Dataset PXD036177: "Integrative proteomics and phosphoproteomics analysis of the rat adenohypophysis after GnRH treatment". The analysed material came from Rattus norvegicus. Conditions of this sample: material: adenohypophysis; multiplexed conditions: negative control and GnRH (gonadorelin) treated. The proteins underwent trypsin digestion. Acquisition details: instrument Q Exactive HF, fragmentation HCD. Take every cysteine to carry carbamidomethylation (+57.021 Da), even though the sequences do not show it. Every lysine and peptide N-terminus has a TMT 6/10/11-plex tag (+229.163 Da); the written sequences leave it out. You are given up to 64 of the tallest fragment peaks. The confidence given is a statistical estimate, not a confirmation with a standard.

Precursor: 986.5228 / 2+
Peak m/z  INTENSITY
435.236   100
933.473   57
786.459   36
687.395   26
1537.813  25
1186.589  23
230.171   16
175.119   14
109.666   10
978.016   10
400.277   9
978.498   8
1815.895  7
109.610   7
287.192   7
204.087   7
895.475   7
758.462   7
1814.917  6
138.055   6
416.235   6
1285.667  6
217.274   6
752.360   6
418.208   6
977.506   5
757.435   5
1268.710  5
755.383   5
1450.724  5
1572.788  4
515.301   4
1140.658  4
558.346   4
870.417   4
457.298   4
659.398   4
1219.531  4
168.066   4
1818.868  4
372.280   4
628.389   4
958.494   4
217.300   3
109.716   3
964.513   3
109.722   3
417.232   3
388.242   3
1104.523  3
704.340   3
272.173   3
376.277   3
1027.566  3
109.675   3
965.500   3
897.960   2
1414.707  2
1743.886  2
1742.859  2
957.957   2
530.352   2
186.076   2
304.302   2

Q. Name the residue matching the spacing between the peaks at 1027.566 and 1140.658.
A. The gap equals 113.092 and corresponds to leucine or isoleucine (L/I), which has a residue mass of 113.084.

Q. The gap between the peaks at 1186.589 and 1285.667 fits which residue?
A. Measured gap 99.078 versus residue mass 99.068: a match to valine (V).

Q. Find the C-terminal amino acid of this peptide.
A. Arginine (R).

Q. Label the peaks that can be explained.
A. 175.119: y1 +R | 435.236: y3 +PY | 704.340: y6 +GPD | 1186.589: y11 | 1285.667: y12 +V | 1414.707: y13 +E | 1572.788: y15 +GT | 287.192: b1 +G | 400.277: b2 +L | 457.298: b3 +G | 558.346: b4 +T | 687.395: b5 +E | 786.459: b6 +V | 1027.566: b9 +PGS | 1140.658: b10 +L | 1268.710: b11 +Q | 1537.813: b14 +GPD | 418.208: y3-NH3 | 372.280: a2 | 530.352: a4 | 659.398: a5 | 758.462: a6 | 978.016: precursor-NH3^2+ | 230.171: tag ion

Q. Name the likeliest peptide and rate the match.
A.
#1 GLGTEVPGSLQGPDPYR [confident]

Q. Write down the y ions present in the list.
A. y1, y3, y6, y11, y12, y13 and y15.

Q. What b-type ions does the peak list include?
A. b1, b2, b3, b4, b5, b6, b9, b10, b11 and b14.

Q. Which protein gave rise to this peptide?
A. Transmembrane protein 205 (Tmem205, A6JNV8), residues 125 to 141 (shared; other genes: 1).